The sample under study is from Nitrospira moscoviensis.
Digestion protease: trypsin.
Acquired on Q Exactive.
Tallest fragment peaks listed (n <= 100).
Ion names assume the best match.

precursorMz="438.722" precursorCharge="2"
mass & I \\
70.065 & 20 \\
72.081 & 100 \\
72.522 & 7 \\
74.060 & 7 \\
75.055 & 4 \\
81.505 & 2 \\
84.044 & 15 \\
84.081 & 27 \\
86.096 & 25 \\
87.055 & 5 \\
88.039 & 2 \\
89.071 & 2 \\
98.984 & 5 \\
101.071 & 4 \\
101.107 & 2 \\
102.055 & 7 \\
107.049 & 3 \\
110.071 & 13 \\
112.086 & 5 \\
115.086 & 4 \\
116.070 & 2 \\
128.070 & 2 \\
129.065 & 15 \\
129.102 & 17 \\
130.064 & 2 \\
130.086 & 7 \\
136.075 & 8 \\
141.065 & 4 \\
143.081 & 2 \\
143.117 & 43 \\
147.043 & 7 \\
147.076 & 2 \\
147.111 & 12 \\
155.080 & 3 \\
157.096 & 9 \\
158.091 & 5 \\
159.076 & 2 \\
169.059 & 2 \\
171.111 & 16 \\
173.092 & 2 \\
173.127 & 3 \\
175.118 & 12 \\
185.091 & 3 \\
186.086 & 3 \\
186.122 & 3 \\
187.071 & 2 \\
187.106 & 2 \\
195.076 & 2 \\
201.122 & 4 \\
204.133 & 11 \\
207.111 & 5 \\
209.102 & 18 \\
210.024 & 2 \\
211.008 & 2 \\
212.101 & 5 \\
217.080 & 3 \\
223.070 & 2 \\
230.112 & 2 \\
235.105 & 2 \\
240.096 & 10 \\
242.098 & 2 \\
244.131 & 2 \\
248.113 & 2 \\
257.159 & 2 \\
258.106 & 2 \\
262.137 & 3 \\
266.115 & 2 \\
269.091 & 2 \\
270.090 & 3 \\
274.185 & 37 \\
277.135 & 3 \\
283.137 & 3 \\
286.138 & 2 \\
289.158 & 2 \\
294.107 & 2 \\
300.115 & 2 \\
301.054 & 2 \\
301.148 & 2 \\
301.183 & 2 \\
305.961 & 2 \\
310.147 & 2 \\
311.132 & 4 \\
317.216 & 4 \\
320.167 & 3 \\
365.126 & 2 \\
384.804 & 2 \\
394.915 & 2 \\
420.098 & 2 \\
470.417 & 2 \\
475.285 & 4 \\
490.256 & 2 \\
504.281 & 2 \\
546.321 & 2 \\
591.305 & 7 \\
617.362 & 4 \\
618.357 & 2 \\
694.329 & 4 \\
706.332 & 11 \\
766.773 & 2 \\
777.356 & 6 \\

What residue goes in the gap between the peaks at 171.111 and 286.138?
The separation is 115.027, consistent with aspartate (D) at residue mass 115.027.

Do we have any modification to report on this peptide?
No, none to report.

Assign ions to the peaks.
72.081: immonium V
74.060: immonium T
88.039: immonium D
112.086: immonium R-NH3
143.117: a2
158.091: y1-NH3
171.111: b2
175.118: y1
257.159: y2-NH3
274.185: y2
286.138: b3
490.256: y4
591.305: y5
706.332: y6

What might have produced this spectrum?
VADTTDVR
Estimated confidence: 95%
Other contenders: none

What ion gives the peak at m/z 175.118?
m/z 175.118 is identified as y1, representing the last residue (R), charge 1+.